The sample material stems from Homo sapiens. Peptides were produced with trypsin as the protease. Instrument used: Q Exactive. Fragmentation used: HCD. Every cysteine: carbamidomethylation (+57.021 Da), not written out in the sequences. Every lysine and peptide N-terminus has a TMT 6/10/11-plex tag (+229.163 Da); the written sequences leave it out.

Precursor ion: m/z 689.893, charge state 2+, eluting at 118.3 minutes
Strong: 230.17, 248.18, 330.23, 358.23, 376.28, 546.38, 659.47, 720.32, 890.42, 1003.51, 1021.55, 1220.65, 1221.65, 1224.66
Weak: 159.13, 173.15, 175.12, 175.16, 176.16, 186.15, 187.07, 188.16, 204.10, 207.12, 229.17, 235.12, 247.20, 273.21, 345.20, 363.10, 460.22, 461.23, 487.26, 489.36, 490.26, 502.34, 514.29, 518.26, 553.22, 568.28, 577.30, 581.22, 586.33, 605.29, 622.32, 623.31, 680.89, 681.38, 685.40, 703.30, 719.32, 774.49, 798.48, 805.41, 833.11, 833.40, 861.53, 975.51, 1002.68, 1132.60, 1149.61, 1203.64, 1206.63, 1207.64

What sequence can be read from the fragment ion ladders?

The precursor sits at m/z 689.893 with charge 2+, so the neutral mass is 1377.771 Da.

From a start of water plus a proton (19.018), the y ions read from the C-terminal end:
y1 376.28: +357.26 = K(+229.16)
y2 489.36: +113.08 = L/I
y3 546.38: +57.02 = G
y4 659.47: +113.09 = L/I
y5 774.49: +115.02 = D
y6 861.53: +87.04 = S
y7 1021.55: +160.02 = C(+57.02)
Gap from the last y ion to MH+: 357.23 = Q with the terminal +229.16

The b series goes from the N-terminus, and its starting value is a proton (1.007):
b1 358.23: +357.22 = Q with the terminal +229.16
b2 518.26: +160.03 = C(+57.02)
b3 605.29: +87.03 = S
b4 720.32: +115.03 = D
b5 833.40: +113.08 = L/I
b6 890.42: +57.02 = G
b7 1003.51: +113.09 = L/I
Gap between the last b ion and the whole peptide (MH+, less water): 357.26 = K(+229.16)

For the matched peptide, QCSDLGLK, the calculated mass is 1377.769 Da. The masses do not tell L from I, so that choice is not read from the ladders.

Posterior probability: 99%
Fragment ions: tag ion at 230.17; y4++ at 330.23; b1 at 358.23; int CSD at 363.10; y1 at 376.28; y2 at 489.36; a2 at 490.26; b2 at 518.26; y3 at 546.38; a3 at 577.30; b3 at 605.29; y4 at 659.47; precursor-H2O++ at 680.89; precursor-NH3++ at 681.38; b4-NH3 at 703.30; b4 at 720.32; y5 at 774.49; a5 at 805.41; b5 at 833.40; y6 at 861.53; b6 at 890.42; a7 at 975.51; b7 at 1003.51; y7 at 1021.55